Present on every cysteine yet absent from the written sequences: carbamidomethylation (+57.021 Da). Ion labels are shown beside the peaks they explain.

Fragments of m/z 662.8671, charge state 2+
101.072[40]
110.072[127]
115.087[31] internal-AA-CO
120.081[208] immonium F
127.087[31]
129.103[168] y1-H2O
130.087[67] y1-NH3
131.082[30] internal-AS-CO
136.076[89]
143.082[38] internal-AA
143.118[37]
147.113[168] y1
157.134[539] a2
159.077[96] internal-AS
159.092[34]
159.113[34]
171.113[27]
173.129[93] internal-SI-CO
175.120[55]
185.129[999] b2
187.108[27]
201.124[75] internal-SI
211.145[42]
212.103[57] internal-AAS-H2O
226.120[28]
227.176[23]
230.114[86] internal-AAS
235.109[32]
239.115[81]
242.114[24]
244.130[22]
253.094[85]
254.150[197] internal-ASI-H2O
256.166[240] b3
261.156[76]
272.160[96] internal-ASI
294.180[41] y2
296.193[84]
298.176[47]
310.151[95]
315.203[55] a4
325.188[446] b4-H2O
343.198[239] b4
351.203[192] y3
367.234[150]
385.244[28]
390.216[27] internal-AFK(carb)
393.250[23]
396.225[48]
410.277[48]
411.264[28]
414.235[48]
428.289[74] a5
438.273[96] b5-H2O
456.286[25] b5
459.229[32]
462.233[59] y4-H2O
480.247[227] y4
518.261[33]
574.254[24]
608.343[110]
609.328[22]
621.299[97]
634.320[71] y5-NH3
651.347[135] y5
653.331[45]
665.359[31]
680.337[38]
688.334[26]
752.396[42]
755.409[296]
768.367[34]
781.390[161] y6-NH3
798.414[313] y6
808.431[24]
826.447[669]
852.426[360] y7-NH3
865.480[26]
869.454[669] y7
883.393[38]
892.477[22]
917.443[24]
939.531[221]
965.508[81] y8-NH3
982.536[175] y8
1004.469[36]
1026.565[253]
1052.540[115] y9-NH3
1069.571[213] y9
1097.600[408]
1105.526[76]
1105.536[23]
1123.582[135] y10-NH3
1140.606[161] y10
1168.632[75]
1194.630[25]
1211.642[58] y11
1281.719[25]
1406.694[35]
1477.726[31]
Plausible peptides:
#1 LAASIAFK(carb)EGFK: strong, 90%
Mods: carbamylation on K8 | Calculated mass: 1323.7187 Da | Mass error: +0.7 ppm | Explained intensity: 63% | Backbone bonds with an ion: 11 of 11 | Order taken from the database: none

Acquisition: Organism(s): Enterobacter cloacae. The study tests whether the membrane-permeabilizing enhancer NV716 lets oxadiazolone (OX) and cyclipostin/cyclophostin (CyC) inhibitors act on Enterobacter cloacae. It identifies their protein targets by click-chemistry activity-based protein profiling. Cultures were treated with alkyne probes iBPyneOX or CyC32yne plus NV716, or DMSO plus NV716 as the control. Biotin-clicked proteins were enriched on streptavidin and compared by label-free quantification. Experimental condition: strain: ATCC 23355; material: cell lysate; extract: streptavidin enrichment of click-labelled proteins. Proteins were cut into peptides with trypsin. Instrument: Q Exactive Plus. Fragment m/z values are singly charged equivalents where a charge could be assigned, and as recorded otherwise.